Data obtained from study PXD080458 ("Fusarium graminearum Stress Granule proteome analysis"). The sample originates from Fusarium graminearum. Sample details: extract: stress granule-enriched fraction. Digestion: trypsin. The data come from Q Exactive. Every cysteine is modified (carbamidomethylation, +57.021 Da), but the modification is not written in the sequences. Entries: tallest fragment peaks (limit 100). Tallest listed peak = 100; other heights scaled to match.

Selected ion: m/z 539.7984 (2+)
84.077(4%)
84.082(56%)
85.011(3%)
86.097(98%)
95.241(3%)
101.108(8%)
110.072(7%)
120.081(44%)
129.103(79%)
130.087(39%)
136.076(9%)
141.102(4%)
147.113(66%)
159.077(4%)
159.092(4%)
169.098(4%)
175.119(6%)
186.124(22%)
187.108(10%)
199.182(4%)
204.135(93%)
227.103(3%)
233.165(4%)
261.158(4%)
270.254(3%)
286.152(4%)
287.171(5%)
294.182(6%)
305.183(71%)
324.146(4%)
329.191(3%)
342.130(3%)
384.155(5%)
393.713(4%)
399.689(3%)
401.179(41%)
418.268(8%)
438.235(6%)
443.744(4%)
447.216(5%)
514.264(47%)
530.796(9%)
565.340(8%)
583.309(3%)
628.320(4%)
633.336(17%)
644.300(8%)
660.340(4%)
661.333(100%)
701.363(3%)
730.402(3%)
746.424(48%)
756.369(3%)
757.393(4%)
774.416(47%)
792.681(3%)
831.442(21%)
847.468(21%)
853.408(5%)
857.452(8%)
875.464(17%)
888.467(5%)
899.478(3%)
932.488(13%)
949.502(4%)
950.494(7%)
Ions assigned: 147.113 is y1 +K; 204.135 is y2 +G; 305.183 is y3 +T; 418.268 is y4 +I; 565.340 is y5 +F; 286.152 is b2 +RE; 401.179 is b3 +D; 514.264 is b4 +I; 661.333 is b5 +F; 774.416 is b6 +I; 875.464 is b7 +T; 438.235 is b7²⁺; 932.488 is b8 +G; 129.103 is y1-H2O; 130.087 is y1-NH3; 186.124 is y2-H2O; 187.108 is y2-NH3; 287.171 is y3-H2O; 384.155 is b3-NH3; 644.300 is b5-NH3; 757.393 is b6-NH3; 857.452 is b7-H2O; 633.336 is a5; 746.424 is a6; 847.468 is a7; 530.796 is prec-H2O²⁺; 159.077 is int. TG; 84.082 is imm(K-NH3); 86.097 is imm(L/I); 101.108 is imm(K); 120.081 is imm(F)
Call: REDIFITGK
Estimated confidence: 0.99
Theoretical neutral mass: 1077.5819 Da
Cleavages seen: 7 of 8
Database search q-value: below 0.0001
Precursor neutral mass: 1077.582 Da